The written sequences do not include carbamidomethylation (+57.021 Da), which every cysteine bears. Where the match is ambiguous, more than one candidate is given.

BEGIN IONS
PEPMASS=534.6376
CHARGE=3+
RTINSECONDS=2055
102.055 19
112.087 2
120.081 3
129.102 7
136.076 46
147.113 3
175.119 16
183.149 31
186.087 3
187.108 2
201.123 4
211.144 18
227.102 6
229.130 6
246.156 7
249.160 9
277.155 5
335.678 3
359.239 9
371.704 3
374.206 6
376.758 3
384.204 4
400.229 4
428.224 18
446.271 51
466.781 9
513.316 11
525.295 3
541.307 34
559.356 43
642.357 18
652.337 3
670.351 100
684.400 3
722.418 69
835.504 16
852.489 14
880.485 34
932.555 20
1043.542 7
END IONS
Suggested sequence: REAALEPLYLSIAR, 0.99
Calculated mass: 1600.8937 Da
Intensity explained: 96%
Neutral mass: 1600.891 Da
Order not shown by the fragments: R1-A4
Annotation:
y1: 175.119
y2: 246.156
y3: 359.239
y4: 446.271
y5: 559.356
y6: 722.418
y7: 835.504
y8: 932.555
y8^2+: 466.781
b4: 428.224
b5: 541.307
b6: 670.351
b6^2+: 335.678
b7^2+: 384.204
b8: 880.485
b9: 1043.542
y2-NH3: 229.130
b6-H2O: 652.337
a4: 400.229
a5: 513.316
a6: 642.357
a8: 852.489
PL-CO internal: 183.149
LS internal: 201.123
PL internal: 211.144
EP internal: 227.102
LY-CO internal: 249.160
LY internal: 277.155
PLY internal: 374.206
E immonium: 102.055
R-NH3 immonium: 112.087
Y immonium: 136.076

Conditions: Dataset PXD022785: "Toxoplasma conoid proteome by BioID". The origin of the sample is Toxoplasma gondii RH. Conditions of this sample: strain: RH Δku80 TATi; material: tachyzoites; treatment: biotin; dose: 150 µM; time: 24 h; medium: ED1 medium in human foreskin fibroblasts; extract: streptavidin pulldown. The digesting enzyme was trypsin. The spectra were recorded on Q Exactive.